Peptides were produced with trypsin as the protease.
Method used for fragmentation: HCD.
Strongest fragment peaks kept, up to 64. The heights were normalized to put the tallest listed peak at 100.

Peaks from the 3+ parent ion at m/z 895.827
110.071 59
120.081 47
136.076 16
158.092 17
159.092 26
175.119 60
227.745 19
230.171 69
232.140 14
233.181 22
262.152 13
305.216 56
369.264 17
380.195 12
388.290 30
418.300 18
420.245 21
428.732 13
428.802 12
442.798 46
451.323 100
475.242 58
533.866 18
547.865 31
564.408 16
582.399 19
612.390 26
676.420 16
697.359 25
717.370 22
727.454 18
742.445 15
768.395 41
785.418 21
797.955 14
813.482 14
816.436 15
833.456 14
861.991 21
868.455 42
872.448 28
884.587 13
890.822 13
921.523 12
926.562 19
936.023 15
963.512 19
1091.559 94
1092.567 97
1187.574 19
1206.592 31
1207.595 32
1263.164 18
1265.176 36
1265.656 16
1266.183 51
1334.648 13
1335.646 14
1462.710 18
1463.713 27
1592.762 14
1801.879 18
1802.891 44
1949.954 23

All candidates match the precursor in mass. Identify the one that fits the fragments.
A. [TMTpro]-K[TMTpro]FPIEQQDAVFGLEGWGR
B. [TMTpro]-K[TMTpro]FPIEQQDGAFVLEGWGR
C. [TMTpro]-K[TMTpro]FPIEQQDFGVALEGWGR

Which one? B, [TMTpro]-K[TMTpro]FPIEQQDGAFVLEGWGR. The number of matched b and y ions is 16 for A, 19 for B and 16 for C.

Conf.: 99%
Fragment ions:
175.119,y1
232.140,y2
475.242,y4
717.370,y6
816.436,y7
963.512,y8
1091.559,y10
1206.592,y11
1334.648,y12
1462.710,y13
1801.879,y16
369.264,b1^2+
884.587,b2
442.798,b2^2+
547.865,b4^2+
612.390,b5^2+
676.420,b6^2+
797.955,b8^2+
861.991,b10^2+
158.092,y1-NH3
120.081,immonium F
159.092,immonium W
305.216,whole tag
1092.567,y10 13C
1207.595,y11 13C
1335.646,y12 13C
1463.713,y13 13C